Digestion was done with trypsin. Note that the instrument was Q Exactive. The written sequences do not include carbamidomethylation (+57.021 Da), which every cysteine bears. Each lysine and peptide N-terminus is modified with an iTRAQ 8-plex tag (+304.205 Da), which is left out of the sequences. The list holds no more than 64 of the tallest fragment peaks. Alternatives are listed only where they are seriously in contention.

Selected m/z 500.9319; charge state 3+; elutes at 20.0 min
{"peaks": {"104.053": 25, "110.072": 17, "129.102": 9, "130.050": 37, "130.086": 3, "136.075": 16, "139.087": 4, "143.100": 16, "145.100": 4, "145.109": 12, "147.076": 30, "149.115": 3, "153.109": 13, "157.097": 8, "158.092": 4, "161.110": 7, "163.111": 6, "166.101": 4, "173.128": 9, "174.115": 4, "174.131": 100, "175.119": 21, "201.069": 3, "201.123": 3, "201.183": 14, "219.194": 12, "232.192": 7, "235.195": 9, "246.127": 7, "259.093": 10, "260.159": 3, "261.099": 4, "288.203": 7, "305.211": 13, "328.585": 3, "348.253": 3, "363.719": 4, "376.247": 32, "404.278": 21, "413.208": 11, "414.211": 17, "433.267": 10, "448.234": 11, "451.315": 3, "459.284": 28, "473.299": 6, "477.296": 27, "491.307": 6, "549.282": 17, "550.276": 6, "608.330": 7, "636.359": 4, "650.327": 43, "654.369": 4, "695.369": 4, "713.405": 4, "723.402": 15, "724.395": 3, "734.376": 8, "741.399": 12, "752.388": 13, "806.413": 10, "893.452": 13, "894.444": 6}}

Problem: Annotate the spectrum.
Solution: 175.119 = y1+ +R, 288.203 = y2+ +L, 448.234 = y3+ +C, 549.282 = y4+ +T, 650.327 = y5+ +T, 806.413 = y7+ +GV, 893.452 = y8+ +S, 376.247 = b1+ +A, 477.296 = b2+ +T, 608.330 = b3+ +M, 695.369 = b4+ +S, 752.388 = b5+ +G, 158.092 = y1-NH3+, 459.284 = b2-H2O+, 734.376 = b5-H2O+, 348.253 = a1+, 724.395 = a5+, 104.053 = imm(M), 305.211 = tag ion

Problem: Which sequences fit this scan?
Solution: ATMSGVTTCLR
Assignment confidence: 0.99

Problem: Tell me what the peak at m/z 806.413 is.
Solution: Peak at m/z 806.413, assigned y7+: the last 7 residues (GVTTCLR), charge 1+.

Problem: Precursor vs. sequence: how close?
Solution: The error is -0.3 ppm, given a calculated m/z of 500.9320.